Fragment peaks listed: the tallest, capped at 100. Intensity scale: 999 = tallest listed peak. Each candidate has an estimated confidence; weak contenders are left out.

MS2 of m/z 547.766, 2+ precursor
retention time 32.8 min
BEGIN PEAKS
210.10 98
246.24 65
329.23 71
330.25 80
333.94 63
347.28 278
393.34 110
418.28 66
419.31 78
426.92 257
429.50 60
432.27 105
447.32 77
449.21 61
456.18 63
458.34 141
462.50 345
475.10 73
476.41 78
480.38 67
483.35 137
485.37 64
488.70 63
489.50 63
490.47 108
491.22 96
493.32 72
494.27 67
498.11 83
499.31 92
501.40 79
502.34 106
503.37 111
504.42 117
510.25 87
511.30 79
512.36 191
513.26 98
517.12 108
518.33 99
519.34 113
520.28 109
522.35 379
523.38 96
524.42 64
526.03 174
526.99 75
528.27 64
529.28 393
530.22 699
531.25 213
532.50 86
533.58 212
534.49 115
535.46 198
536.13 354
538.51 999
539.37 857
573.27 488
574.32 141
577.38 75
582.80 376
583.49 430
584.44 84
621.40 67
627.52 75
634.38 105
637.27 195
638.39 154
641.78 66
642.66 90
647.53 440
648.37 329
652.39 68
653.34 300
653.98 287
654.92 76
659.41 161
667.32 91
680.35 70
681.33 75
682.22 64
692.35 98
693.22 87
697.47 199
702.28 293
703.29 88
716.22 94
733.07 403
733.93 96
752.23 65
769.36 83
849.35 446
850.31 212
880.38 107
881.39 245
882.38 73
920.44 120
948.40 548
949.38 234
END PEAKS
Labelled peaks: 246.24 = y2 | 393.34 = y3 | 458.34 = b3 | 522.35 = y4 | 523.38 = y4 isotope | 538.51 = prec-H2O 2+ | 573.27 = b4 | 574.32 = b4 isotope | 637.27 = y5 | 702.28 = b5 | 703.29 = b5 isotope | 849.35 = b6 | 850.31 = b6 isotope | 920.44 = y7-H2O or a7 | 948.40 = b7 | 949.38 = b7 isotope
Proposed peptide: RWDDEFVK, probability 0.99
Modifications: none; Calculated mass: 1093.5193 Da; Share of listed intensity explained: 27%; Backbone bonds with an ion: 5 of 7; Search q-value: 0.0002; Species: Chlamydomonas reinhardtii; Measured neutral mass: 1093.517 Da; Order not shown by the fragments: R1-D3

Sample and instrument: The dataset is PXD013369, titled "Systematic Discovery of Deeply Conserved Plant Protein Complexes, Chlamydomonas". Sample source (organism): Chlamydomonas reinhardtii. Experimental condition: run type: fraction series; material: whole cells; fraction: 50. Proteolysis was carried out with trypsin. Fragmentation by CID. Fragment tolerance: 0.5 m/z.